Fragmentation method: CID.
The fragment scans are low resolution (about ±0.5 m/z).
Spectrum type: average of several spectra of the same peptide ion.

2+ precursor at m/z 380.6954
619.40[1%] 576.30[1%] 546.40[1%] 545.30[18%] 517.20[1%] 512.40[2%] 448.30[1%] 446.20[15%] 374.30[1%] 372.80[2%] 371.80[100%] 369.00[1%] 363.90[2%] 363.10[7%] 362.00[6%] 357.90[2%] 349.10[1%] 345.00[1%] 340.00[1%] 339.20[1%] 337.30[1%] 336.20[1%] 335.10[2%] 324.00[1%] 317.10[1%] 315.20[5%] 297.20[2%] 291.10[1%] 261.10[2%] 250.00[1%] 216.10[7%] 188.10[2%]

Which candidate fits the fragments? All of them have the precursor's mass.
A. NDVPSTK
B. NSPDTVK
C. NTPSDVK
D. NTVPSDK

Final answer: D, NTVPSDK. Matched ions (b and y): 2 for A, 1 for B, 4 for C and 6 for D.

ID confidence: 95%
Peak labels: a2 (188.10), b2 (216.10), b3 (315.20), precursor-H2O^2 (371.80), y4 (446.20), y5 (545.30), y5 iso1 (546.40)